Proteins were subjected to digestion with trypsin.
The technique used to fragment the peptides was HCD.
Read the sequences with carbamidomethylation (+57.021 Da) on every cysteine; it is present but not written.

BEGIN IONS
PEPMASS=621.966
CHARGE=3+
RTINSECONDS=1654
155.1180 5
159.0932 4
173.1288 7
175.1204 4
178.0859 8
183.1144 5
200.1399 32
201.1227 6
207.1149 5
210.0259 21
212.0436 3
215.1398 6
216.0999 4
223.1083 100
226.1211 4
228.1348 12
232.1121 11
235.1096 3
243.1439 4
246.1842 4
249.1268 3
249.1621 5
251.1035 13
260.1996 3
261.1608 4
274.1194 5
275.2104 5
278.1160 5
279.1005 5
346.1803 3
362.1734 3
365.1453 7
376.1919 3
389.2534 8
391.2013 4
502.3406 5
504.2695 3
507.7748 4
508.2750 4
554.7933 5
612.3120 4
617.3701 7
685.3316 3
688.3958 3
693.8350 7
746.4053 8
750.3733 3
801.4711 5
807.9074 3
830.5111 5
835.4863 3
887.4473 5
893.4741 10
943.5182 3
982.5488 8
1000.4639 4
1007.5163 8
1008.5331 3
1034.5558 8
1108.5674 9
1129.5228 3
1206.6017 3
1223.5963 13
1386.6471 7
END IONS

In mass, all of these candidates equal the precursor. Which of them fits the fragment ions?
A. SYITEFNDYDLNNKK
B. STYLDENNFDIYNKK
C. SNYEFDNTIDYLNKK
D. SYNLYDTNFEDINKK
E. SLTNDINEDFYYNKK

(D)
Matched b and y ions per candidate: 3 for A, 2 for B, 7 for C, 16 for D and 3 for E.

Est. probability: 99%
Ions assigned: 275.2104: y2, 389.2534: y3, 502.3406: y4, 617.3701: y5, 746.4053: y6, 893.4741: y7, 1007.5163: y8, 504.2695: y8^2, 1108.5674: y9, 554.7933: y9^2, 1223.5963: y10, 1386.6471: y11, 693.8350: y11^2, 750.3733: y12^2, 251.1035: b2, 365.1453: b3, 223.1083: a2, 200.1399: int. NL-CO, 216.0999: int. TN, 228.1348: int. NL, 243.1439: int. NK, 278.1160: int. YN, 279.1005: int. YD, 391.2013: int. YNL